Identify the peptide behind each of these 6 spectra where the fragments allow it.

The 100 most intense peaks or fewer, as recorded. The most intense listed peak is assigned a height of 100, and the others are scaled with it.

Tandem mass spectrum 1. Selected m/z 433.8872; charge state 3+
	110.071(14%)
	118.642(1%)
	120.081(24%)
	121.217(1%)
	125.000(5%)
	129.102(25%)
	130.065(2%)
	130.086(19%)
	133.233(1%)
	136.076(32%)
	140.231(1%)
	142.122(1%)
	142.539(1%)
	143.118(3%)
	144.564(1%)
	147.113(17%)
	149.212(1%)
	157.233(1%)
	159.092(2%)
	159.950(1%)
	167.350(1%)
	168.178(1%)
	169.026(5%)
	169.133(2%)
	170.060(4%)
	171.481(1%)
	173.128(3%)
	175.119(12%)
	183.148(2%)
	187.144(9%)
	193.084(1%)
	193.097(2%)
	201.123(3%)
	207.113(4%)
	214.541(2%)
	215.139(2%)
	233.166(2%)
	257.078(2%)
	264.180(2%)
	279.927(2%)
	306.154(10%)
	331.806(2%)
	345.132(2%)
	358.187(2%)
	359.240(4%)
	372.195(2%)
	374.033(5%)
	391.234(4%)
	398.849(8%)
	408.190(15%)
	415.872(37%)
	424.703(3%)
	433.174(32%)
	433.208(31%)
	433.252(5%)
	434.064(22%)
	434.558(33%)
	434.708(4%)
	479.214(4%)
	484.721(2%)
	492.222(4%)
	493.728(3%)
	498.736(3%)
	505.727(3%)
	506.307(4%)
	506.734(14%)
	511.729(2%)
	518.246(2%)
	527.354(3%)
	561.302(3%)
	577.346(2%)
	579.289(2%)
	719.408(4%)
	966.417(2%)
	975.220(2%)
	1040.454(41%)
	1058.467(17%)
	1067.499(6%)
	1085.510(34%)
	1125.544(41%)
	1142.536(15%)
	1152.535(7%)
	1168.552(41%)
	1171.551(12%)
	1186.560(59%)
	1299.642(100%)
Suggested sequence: no confident match

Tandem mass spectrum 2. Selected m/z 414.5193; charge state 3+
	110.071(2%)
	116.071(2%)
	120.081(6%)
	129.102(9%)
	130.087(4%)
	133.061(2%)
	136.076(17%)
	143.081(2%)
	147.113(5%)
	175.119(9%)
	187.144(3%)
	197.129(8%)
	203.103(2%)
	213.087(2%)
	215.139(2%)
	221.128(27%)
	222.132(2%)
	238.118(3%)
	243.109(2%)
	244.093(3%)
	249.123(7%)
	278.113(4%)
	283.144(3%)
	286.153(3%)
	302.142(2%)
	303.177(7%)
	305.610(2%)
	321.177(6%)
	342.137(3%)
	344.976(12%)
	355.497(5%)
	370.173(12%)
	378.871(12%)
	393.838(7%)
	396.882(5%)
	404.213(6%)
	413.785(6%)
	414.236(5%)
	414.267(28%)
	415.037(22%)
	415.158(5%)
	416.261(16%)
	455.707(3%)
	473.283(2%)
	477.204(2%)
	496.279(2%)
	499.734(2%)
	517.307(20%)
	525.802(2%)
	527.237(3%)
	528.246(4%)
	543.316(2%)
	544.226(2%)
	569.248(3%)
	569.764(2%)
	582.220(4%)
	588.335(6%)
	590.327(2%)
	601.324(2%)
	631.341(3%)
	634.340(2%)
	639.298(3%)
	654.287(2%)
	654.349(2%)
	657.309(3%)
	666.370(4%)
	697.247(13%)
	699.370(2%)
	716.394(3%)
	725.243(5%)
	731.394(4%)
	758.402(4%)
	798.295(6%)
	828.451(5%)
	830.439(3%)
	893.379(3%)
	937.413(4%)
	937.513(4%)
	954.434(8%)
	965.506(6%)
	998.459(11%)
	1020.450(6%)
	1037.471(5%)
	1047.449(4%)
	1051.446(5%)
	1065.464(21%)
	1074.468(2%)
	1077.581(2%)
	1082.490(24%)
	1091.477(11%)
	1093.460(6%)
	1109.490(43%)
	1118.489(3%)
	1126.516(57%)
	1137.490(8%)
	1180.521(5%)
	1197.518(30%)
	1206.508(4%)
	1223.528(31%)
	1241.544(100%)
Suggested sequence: DQNTVETLQR and a calcium ion in place of two protons (+37.947 Da), position not fixed by the fragments (90%)
Fragment ions: y1 (175.119); b2 (244.093); y2-NH3 (286.153); y2 (303.177); y3 (416.261); y8^2 (499.734); y4 (517.307); a6 (697.247); b6 (725.243); y8 (998.459); y9-NH3 (1109.490); y9 (1126.516); precursor (1241.544)

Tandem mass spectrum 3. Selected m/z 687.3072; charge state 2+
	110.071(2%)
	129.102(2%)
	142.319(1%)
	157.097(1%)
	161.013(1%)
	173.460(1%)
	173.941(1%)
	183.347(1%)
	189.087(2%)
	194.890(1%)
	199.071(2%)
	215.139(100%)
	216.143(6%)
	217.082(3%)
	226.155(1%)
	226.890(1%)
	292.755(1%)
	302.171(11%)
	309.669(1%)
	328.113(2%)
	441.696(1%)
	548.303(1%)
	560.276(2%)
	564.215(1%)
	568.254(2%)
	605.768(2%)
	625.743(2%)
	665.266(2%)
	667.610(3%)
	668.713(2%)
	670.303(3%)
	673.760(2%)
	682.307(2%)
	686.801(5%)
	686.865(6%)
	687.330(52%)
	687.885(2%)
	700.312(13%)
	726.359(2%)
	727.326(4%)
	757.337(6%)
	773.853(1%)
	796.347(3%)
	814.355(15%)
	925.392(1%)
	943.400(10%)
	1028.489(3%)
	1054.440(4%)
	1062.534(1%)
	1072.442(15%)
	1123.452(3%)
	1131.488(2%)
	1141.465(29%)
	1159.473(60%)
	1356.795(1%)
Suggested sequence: no reliable match

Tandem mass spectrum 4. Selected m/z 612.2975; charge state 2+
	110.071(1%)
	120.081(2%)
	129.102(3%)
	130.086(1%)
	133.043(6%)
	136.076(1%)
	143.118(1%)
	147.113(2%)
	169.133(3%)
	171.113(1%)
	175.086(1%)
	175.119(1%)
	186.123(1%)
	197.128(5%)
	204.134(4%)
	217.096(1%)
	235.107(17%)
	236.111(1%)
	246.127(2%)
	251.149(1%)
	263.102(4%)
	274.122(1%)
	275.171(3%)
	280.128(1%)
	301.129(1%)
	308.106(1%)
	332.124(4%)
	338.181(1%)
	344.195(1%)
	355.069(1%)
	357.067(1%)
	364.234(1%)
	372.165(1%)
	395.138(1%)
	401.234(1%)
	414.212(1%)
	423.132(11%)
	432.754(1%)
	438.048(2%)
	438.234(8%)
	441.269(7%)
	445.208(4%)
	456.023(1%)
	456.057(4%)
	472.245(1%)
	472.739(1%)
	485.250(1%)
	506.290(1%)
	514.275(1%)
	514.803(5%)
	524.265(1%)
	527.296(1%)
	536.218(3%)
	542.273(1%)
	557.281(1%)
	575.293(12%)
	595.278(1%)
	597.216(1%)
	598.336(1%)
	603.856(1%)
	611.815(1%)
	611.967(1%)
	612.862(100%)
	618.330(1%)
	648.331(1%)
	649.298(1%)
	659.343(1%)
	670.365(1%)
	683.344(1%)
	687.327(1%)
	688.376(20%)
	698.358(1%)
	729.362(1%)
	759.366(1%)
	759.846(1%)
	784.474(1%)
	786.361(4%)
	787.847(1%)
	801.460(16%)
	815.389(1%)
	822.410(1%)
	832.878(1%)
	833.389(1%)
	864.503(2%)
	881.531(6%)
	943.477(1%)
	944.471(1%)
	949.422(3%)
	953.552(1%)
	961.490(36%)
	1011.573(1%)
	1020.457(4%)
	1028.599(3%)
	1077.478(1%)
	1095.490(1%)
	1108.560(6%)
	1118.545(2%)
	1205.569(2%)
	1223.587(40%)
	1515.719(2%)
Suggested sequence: DFC(cam)IIHYAGK (99%)
Fragment ions: immonium H (110.071); immonium F (120.081); y1-H2O (129.102); y1-NH3 (130.086); immonium C(cam) (133.043); immonium Y (136.076); y1 (147.113); y2-H2O (186.123); y2 (204.134); a2 (235.107); a2+i (236.111); internal C(cam)I-CO (246.127); internal IH (251.149); b2 (263.102); internal C(cam)I (274.122); y3 (275.171); internal HY (301.129); internal FC(cam) (308.106); internal IIH (364.234); internal HYA (372.165); a3 (395.138); y7^2 (401.234); internal IHY (414.212); b3 (423.132); y4 (438.234); y8-NH3^2 (472.739); internal IHYA (485.250); internal C(cam)IIH (524.265); internal IIHY (527.296); b4 (536.218); y5 (575.293); b5 (649.298); y6 (688.376); b6 (786.361); y7 (801.460); y8-NH3 (944.471); b7 (949.422); y8 (961.490); b8 (1020.457); b9 (1077.478); y9 (1108.560); precursor (1223.587)

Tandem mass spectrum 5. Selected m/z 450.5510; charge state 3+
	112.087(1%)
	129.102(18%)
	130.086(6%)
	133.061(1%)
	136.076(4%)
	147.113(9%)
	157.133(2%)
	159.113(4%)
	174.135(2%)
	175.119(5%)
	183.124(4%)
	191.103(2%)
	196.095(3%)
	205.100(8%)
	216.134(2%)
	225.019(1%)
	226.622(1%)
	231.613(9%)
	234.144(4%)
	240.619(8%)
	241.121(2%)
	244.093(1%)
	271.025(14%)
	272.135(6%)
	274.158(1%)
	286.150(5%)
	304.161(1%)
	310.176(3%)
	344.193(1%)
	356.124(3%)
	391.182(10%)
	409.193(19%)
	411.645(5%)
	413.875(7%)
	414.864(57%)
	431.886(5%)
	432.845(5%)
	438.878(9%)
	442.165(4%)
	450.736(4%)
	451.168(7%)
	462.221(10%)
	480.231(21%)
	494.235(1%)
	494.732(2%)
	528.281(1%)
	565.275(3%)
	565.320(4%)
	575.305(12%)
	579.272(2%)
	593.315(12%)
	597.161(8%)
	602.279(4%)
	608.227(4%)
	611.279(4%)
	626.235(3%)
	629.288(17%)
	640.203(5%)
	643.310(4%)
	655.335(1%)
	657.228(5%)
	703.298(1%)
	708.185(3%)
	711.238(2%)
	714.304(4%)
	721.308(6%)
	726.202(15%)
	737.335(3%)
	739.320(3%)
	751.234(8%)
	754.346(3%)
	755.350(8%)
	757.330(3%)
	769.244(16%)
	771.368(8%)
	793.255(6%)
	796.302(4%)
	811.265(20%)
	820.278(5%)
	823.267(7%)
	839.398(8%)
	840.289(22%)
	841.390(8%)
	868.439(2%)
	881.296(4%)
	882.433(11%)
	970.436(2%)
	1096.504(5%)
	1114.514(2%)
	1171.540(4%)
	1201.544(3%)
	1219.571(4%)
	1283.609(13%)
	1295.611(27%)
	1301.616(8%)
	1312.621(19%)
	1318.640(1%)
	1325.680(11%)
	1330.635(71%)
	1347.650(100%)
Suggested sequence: RDHALLEEQSK with an aluminium ion in place of three protons (+23.958 Da) (unlocalised) (90%)
Fragment ions: immonium R-NH3 (112.087); y1-H2O (129.102); y1-NH3 (130.086); y1 (147.113); b3-H2O^2 (196.095); b3^2 (205.100); y2-H2O (216.134); b4-H2O^2 (231.613); y2 (234.144); b4^2 (240.619); b4^2+i (241.121); b2 (272.135); y3-H2O (344.193); b3-H2O (391.182); b3 (409.193); b4-H2O (462.221); b4 (480.231); a5 (565.320); b5-H2O (575.305); b5 (593.315); y5-H2O (626.235); y6-H2O (739.320); y6 (757.330); b7-H2O (841.390); b8-H2O (970.436)

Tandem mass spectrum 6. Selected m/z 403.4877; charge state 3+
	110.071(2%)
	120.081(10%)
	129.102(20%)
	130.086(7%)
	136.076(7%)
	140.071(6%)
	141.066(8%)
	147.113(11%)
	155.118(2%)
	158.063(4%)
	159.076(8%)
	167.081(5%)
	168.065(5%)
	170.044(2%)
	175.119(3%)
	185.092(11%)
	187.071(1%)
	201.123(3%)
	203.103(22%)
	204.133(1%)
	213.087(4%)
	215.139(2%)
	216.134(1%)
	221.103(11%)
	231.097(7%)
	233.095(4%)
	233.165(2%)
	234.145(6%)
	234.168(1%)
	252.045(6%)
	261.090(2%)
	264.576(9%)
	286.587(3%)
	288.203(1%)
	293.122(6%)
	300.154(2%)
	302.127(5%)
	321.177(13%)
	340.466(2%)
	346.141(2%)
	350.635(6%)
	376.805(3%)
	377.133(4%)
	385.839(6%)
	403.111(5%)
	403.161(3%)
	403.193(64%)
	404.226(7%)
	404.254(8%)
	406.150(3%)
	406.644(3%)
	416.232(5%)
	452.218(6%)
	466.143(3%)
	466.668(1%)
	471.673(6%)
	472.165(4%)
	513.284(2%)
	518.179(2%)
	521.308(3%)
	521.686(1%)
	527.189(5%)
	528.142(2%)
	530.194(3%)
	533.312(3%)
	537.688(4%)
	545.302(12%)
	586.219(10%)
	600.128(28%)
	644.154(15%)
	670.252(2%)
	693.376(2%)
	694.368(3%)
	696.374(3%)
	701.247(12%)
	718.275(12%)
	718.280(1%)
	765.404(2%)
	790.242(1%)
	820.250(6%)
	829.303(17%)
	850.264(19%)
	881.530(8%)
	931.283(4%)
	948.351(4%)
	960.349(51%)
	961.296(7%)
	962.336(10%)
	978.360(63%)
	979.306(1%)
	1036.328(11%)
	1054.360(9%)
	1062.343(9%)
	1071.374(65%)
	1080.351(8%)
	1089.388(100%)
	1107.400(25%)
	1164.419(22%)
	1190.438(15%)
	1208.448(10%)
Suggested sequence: TEMEDLMSSK, carrying a calcium ion in place of two protons (+37.947 Da) at an undetermined site (90%)
Fragment ions: y1-H2O (129.102); y1-NH3 (130.086); y1 (147.113); a2 (203.103); b2-H2O (213.087); y2-H2O (216.134); b2 (231.097); internal EM-CO (233.095); y2 (234.145); internal EM (261.090); y3 (321.177); y6-H2O^2 (350.635); y4 (452.218); b5 (644.154); y6-NH3 (701.247); y6 (718.275); y7-H2O (829.303); y8-H2O (960.349); y8 (978.360); b9 (1062.343); y9-H2O (1089.388); y9 (1107.400); precursor (1208.448)

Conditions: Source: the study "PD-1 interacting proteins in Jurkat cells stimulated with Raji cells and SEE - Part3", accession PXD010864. Biological source: Homo sapiens. Affinity purification-mass spectrometry of Twin-Strep-tagged PD-1 expressed in Jurkat T cells to define the PD-1 interactome after contact with Raji B cells, with or without PD-L1 and the superantigen SEE. Cells were lysed before or 2 and 5 min after contact, with untagged PD-1 Jurkat cells as specificity controls, in three biological replicates. The runs here are peak lists from data-dependent runs used for spectral library building. The sample was digested using trypsin. Instrument | Orbitrap Fusion Lumos. Fragment m/z values are singly charged equivalents where a charge could be assigned, and as recorded otherwise.